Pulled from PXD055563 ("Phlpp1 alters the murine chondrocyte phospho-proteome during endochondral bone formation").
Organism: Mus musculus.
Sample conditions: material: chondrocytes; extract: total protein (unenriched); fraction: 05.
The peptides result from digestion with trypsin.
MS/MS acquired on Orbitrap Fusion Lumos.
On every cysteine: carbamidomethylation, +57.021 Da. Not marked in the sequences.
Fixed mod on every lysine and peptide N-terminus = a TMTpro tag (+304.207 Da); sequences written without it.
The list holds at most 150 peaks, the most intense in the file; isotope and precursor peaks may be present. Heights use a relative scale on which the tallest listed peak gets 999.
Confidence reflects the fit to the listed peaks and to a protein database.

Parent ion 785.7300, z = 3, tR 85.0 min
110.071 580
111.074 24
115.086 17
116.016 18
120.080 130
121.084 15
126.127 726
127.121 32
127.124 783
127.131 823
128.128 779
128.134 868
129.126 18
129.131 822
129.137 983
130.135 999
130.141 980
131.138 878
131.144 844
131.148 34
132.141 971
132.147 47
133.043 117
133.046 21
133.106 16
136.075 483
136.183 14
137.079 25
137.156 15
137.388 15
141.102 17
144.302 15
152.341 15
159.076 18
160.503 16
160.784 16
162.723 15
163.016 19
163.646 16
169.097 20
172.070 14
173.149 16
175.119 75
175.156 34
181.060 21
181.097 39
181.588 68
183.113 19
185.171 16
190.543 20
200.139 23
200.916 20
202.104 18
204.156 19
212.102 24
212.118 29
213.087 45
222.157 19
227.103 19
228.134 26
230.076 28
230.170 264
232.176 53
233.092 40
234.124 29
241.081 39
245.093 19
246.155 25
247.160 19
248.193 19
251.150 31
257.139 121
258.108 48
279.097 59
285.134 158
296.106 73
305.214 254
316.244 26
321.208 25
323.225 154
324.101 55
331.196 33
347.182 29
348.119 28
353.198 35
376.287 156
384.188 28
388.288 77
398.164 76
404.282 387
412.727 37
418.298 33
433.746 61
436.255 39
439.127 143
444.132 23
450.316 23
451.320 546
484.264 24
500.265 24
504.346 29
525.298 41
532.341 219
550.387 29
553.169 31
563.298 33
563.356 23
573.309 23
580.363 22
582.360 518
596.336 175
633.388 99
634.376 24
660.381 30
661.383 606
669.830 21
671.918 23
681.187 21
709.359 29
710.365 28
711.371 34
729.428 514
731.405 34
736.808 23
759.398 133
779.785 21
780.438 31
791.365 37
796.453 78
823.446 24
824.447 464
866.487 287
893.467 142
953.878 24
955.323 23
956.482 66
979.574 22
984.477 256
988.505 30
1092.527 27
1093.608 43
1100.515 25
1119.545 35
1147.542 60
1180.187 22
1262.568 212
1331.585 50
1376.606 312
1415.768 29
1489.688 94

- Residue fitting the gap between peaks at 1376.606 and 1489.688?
  The two peaks differ by 113.082; this matches leucine or isoleucine (L/I), residue mass 113.084.

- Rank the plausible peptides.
  VQEYCYDNIHFMK
Match probability: 0.99

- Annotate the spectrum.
  451.320 = y1 | 582.360 = y2 | 729.428 = y3 | 866.487 = y4 | 433.746 = y4^2 | 979.574 = y5 | 1093.608 = y6 | 404.282 = b1 | 532.341 = b2 | 661.383 = b3 | 824.447 = b4 | 984.477 = b5 | 1147.542 = b6 | 1262.568 = b7 | 1376.606 = b8 | 1489.688 = b9 | 376.287 = a1 | 504.346 = a2 | 633.388 = a3 | 796.453 = a4 | 956.482 = a5 | 1119.545 = a6 | 200.139 = internal-NI-CO | 228.134 = internal-NI | 230.076 = internal-DN | 251.150 = internal-IH | 257.139 = internal-HF-CO | 258.108 = internal-QE | 279.097 = internal-YD | 285.134 = internal-HF | 296.106 = internal-YC-CO | 324.101 = internal-YC | 439.127 = internal-CYD | 553.169 = internal-CYDN | 110.071 = imm. H | 120.080 = imm. F | 133.043 = imm. C(cam) | 136.075 = imm. Y | 305.214 = cleaved tag | 126.127 = reporter ion | 127.121 = reporter ion | 127.124 = reporter ion | 127.131 = reporter ion | 128.128 = reporter ion | 128.134 = reporter ion | 129.126 = reporter ion | 129.131 = reporter ion | 129.137 = reporter ion | 130.135 = reporter ion | 130.141 = reporter ion | 131.138 = reporter ion | 131.144 = reporter ion | 131.148 = reporter ion | 132.141 = reporter ion | 132.147 = reporter ion | 111.074 = imm. H iso1 | 121.084 = imm. F iso1 | 137.079 = imm. Y iso1